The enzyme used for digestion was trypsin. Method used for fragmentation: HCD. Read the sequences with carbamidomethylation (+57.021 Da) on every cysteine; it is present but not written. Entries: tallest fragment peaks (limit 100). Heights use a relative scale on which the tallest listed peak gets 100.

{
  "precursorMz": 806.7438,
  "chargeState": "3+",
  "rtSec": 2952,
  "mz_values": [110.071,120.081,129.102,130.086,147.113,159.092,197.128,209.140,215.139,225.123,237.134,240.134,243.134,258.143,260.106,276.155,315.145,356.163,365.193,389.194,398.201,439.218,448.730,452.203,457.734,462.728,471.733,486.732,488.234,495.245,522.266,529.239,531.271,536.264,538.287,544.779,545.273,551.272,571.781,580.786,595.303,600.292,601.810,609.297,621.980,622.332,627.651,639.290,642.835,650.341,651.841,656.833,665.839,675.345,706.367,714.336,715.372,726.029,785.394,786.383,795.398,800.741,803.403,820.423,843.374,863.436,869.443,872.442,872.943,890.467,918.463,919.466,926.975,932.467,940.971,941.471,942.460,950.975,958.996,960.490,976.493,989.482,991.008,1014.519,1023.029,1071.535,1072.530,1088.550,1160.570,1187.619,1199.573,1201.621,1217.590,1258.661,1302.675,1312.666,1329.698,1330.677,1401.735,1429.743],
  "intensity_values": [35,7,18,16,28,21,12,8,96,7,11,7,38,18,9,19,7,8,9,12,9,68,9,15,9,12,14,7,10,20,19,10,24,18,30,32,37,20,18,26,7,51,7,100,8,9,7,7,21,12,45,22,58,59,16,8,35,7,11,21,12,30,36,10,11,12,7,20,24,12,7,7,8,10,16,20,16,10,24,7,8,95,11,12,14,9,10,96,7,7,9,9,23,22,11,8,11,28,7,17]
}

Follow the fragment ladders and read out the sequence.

Precursor m/z 806.7438, charge 3+, neutral mass 2417.210 Da.

The y series is read from the C-terminus and starts from water plus a proton (19.018):
y1 147.113: +128.095 = K
y2 276.155: +129.042 = E
y3 439.218: +163.063 = Y
y4 538.287: +99.069 = V
y5 675.345: +137.058 = H
y6 803.403: +128.058 = Q
y7 989.482: +186.079 = W
y8 1088.550: +99.068 = V
y10 1258.661: +170.111 = a mass that would fit A + V, or G + L/I
y11 1329.698: +71.037 = A
MH+ minus the last y ion: 1088.52 = residues left unassigned

Reading from the N-terminal end, the b series starts at a proton (1.007):
b2 243.134: +242.127 = a mass that would fit E + L/I, or K + N
b? 639.290: +396.156 = residues left unassigned
b? 795.398: +156.108 = R
b? 942.460: +147.062 = F
b? 1160.570: +218.110 = a mass that would fit A + F
b? 1217.590: +57.020 = G
b? 1330.677: +113.087 = L/I
b? 1429.743: +99.066 = V

Given the precursor mass, the b ion at 942.460 and the y ion at 1329.698 break bonds that are 147.07 apart: F

Together the steps give [242.127][396.156]RFFAGLVWQHVYEK, with each open stretch written as its mass. Each L may be isoleucine.

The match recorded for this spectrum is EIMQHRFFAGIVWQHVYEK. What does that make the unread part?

The gap of 242.127 is EI, calculated 242.127.
The gap of 396.156 is MQH, calculated 396.158.
Whole peptide: calculated 2417.210 Da, measured 2417.210.

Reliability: confident
Ions assigned:
147.113: y1
276.155: y2
439.218: y3
538.287: y4
675.345: y5
803.403: y6
989.482: y7
495.245: y7++
1088.550: y8
544.779: y8++
1258.661: y10
1329.698: y11
890.467: y14++
958.996: y15++
1023.029: y16++
726.029: y17+++
243.134: b2
639.290: b5
795.398: b6
398.201: b6++
942.460: b7
471.733: b7++
545.273: b8++
1160.570: b9
580.786: b9++
1217.590: b10
609.297: b10++
1330.677: b11
665.839: b11++
1429.743: b12
715.372: b12++
872.442: b14++
940.971: b15++
129.102: y1-H2O
130.086: y1-NH3
258.143: y2-H2O
785.394: y6-H2O
786.383: y6-NH3
486.732: y7-NH3++
1014.519: y16-NH3++
225.123: b2-H2O
356.163: b3-H2O
389.194: b6-H2O++
462.728: b7-H2O++
536.264: b8-H2O++
571.781: b9-H2O++
1199.573: b10-H2O
600.292: b10-H2O++
1312.666: b11-H2O
656.833: b11-H2O++
706.367: b12-H2O++
863.436: b14-H2O++
215.139: a2
1302.675: a11
800.741: precursor-H2O+++
209.140: int(HV-CO)
237.134: int(HV)
260.106: int(MQ)
315.145: int(WQ)
365.193: int(QHV)
452.203: int(WQH)
529.239: int(HVYE)
551.272: int(VWQH)
110.071: immonium H
120.081: immonium F
159.092: immonium W
872.943: b14++ M+1
941.471: b15++ M+1